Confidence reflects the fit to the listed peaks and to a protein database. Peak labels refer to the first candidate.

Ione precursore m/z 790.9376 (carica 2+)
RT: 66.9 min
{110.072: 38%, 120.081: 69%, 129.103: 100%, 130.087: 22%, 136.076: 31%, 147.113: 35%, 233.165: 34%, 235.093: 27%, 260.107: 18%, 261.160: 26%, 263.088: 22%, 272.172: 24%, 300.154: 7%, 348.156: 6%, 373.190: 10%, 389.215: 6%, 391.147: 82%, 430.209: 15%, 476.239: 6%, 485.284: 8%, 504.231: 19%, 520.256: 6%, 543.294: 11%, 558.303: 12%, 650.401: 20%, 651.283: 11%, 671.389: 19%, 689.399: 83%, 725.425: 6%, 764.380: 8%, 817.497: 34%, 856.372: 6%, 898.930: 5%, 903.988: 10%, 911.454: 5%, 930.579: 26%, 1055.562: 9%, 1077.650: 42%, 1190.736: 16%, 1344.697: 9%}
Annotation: y1 +K at 147.113, y7 at 689.399, y8 +K at 817.497, y9 +I at 930.579, y10 +F at 1077.650, y11 +I at 1190.736, y13^2 +MQ at 725.425, b2 +MM at 263.088, b3 +Q at 391.147, b4 +I at 504.231, b6 +FI at 764.380, y1-H2O at 129.103, y1-NH3 at 130.087, b10-H2O^2 at 543.294, a2 at 235.093, a4 at 476.239, int IF-CO at 233.165, int MQ at 260.107, int IF at 261.160, int MQI at 373.190, int PGGAF at 430.209, int MQIF at 520.256, F immonium at 120.081
Candidates, best first:
* MMQIFIKPGGAFIK [confident]
Modifications: none
Formula: C75H121N17O16S2
Theoretical neutral mass: 1579.8619 Da
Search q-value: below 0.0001

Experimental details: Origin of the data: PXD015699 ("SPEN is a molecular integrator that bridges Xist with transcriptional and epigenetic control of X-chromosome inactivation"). The sample material stems from Mus musculus. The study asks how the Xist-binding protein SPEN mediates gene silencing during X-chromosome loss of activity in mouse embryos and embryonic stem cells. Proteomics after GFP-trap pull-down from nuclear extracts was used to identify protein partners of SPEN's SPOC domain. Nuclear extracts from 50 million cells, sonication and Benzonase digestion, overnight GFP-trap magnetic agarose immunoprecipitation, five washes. Conditions of this sample: material: nuclear extract; extract: GFP-trap immunoprecipitate. Digested with trypsin. Mass spectrometer: Q Exactive HF-X. Fragmentation method: HCD.